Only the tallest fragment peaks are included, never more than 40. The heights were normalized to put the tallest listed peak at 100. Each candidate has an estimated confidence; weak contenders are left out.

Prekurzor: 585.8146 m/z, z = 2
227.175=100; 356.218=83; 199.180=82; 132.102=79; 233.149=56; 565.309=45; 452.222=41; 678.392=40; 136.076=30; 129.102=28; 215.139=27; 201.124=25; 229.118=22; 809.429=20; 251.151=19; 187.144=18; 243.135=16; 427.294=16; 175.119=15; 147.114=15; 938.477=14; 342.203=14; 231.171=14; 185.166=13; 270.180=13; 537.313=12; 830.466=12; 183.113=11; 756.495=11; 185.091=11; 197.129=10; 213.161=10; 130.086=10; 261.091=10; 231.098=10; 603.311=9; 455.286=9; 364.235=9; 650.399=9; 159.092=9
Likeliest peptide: NSLHLLMETL (99%)
Modified residues: none
Chemical formula: C51H87N13O16S
Theoretical neutral mass: 1169.6114 Da
Error: +2.7 ppm
Share of listed intensity explained: 35%
Backbone bonds with an ion: 6 of 9
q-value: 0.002
Taxon: Homo sapiens
Neutral mass: 1169.615 Da
Order not shown by the fragments: N1-H4
Fragment matches: y(1)+ (132.102), y(2)-H2O+ (215.139), y(2)+ (233.149), int(LHL) (364.235), b(4)+ (452.222), a(5)+ (537.313), b(5)+ (565.309), a(6)+ (650.399), b(6)+ (678.392), b(7)+ (809.429), b(8)+ (938.477)

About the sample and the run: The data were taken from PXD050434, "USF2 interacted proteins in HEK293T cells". Biological source: Homo sapiens. The sample: strain: HEK293T; material: cells; genotype: overexpression of GFP-USF2; treatment: GFP-Trap pull-down (bait GFP-USF2); extract: GFP-Trap eluate. The proteins were cleaved with trypsin. Run on Orbitrap Exploris 240, fragmented with HCD.